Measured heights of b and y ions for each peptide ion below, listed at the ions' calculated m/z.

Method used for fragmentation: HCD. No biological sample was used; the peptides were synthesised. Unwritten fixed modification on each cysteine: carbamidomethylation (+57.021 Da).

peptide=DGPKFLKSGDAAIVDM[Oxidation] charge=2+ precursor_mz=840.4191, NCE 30
166.053 | 47 y1
281.080 | 100 y2
380.149 | 48 y3
398.203 | 9 b4
493.233 | 14 y4
523.269 | 6 b10(2+)
545.272 | 17 b5
558.788 | 6 b11(2+)
594.306 | 49 b12(2+)
650.848 | 58 b13(2+)
658.356 | 38 b6
700.383 | 21 b14(2+)
754.395 | 6 y14(2+)
757.896 | 44 b15(2+)
782.906 | 14 y15(2+)
786.451 | 15 b7
1045.531 | 13 b10
1116.568 | 11 b11
1187.605 | 26 b12
1282.635 | 7 y12
1300.690 | 40 b13
1399.758 | 25 b14

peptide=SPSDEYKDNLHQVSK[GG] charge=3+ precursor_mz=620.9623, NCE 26
185.092 | 48 b2
261.156 | 51 y1
272.124 | 8 b3
348.188 | 43 y2
356.690 | 4 y5(2+)
387.151 | 12 b4
413.233 | 3 y6(2+)
447.256 | 10 y3
461.693 | 2 b8(2+)
470.254 | 3 y7(2+)
516.194 | 14 b5
518.715 | 3 b9(2+)
527.767 | 3 y8(2+)
575.315 | 5 y4
643.786 | 28 b11(2+)
673.347 | 14 y10(2+)
679.257 | 8 b6
707.815 | 61 b12(2+)
712.374 | 11 y5
737.868 | 11 y11(2+)
757.350 | 94 b13(2+)
795.381 | 21 y12(2+)
800.866 | 100 b14(2+)
807.352 | 6 b7
825.458 | 5 y6
838.897 | 92 y13(2+)
887.424 | 11 y14(2+)
922.379 | 7 b8
1054.528 | 3 y8
1149.506 | 8 b10
1286.565 | 5 b11

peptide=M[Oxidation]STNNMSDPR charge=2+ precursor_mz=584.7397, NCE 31
175.119 | 5 y1
235.075 | 9 b2
272.172 | 100 y2
336.122 | 2 b3
387.199 | 1 y3
450.165 | 1 b4
474.231 | 5 y4
564.208 | 2 b5
605.271 | 4 y5
695.249 | 2 b6
719.314 | 5 y6
833.357 | 8 y7
897.308 | 3 b8
934.405 | 8 y8
1021.437 | 3 y9

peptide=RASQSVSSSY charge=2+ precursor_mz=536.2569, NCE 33
182.081 | 100 y1
228.146 | 2 b2
265.638 | 5 b5(2+)
269.113 | 79 y2
315.178 | 11 b3
356.145 | 7 y3
358.688 | 17 b7(2+)
443.177 | 3 y4
443.236 | 16 b4
530.268 | 63 b5
629.337 | 89 b6
716.369 | 61 b7
803.401 | 58 b8
890.433 | 54 b9

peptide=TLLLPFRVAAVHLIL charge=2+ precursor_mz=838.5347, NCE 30
132.102 | 2 y1
215.139 | 19 b2
245.186 | 3 y2
328.223 | 22 b3
441.307 | 5 b4
495.329 | 8 y4
541.840 | 5 b10(2+)
591.374 | 5 b11(2+)
618.385 | 2 y11(2+)
659.903 | 100 b12(2+)
716.445 | 50 b13(2+)
772.987 | 15 b14(2+)
1011.635 | 3 b9
1082.672 | 11 b10
1181.740 | 63 b11
1235.762 | 14 y11
1318.799 | 6 b12
1348.846 | 2 y12
1431.883 | 1 b13
1461.930 | 2 y13

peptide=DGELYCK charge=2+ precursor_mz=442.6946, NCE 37
147.113 | 25 y1
173.056 | 33 b2
302.098 | 19 b3
307.143 | 100 y2
415.182 | 1 b4
470.207 | 49 y3
583.291 | 20 y4
712.333 | 4 y5
769.355 | 11 y6

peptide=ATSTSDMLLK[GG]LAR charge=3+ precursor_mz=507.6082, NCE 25
173.092 | 43 b2
175.119 | 14 y1
246.156 | 22 y2
301.193 | 8 y4(2+)
357.735 | 13 y5(2+)
359.240 | 29 y3
414.277 | 6 y6(2+)
479.797 | 7 y7(2+)
537.310 | 3 y8(2+)
580.826 | 18 y9(2+)
601.378 | 46 y4
631.350 | 22 y10(2+)
674.866 | 100 y11(2+)
694.271 | 3 b7
714.462 | 43 y5
725.390 | 18 y12(2+)
807.355 | 3 b8
827.546 | 18 y6
958.587 | 7 y7
1073.614 | 5 y8
1160.646 | 8 y9

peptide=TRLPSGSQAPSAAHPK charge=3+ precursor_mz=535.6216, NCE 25
244.166 | 6 y2
258.156 | 1 b2
350.193 | 8 b7(2+)
354.195 | 68 y7(2+)
371.240 | 3 b3
381.224 | 2 y3
389.714 | 11 y8(2+)
414.222 | 29 b8(2+)
449.741 | 47 b9(2+)
452.262 | 2 y4
453.743 | 1 y9(2+)
498.267 | 2 b10(2+)
523.299 | 4 y5
555.325 | 2 b5
610.331 | 9 y6
612.346 | 6 b6
681.350 | 8 b14(2+)
699.378 | 8 b7
707.383 | 100 y7
778.421 | 13 y8
827.437 | 19 b8
898.474 | 33 b9
906.479 | 1 y9

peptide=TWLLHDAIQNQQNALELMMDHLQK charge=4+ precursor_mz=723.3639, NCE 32
147.113 | 16 y1
263.161 | 4 y4(2+)
275.171 | 16 y2
288.134 | 82 b2
383.698 | 12 b6(2+)
386.195 | 3 y6(2+)
388.255 | 12 y3
401.218 | 17 b3
419.216 | 14 b7(2+)
451.715 | 7 y7(2+)
475.758 | 5 b8(2+)
508.257 | 8 y8(2+)
525.314 | 39 y4
539.788 | 6 b9(2+)
572.778 | 10 y9(2+)
596.809 | 4 b10(2+)
629.320 | 8 y10(2+)
640.341 | 26 y5
651.361 | 13 b5
660.838 | 4 b11(2+)
664.839 | 11 y11(2+)
721.860 | 12 y12(2+)
766.388 | 28 b6
771.382 | 49 y6
785.889 | 8 y13(2+)
817.408 | 4 b14(2+)
837.425 | 100 b7
849.919 | 5 y14(2+)
902.422 | 68 y7
906.940 | 12 y15(2+)
950.509 | 55 b8
1015.506 | 46 y8
1078.568 | 18 b9
1144.549 | 50 y9
1192.611 | 8 b10
1257.633 | 35 y10
1308.639 | 4 b22(2+)
1320.670 | 3 b11
1328.670 | 10 y11
1442.713 | 8 y12

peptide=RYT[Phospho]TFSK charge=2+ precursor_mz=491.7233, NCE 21
147.113 | 78 y1
234.145 | 100 y2
320.172 | 26 b2
381.213 | 20 y3
501.186 | 43 b3
602.233 | 16 b4
663.275 | 14 y5
749.302 | 63 b5
836.334 | 48 b6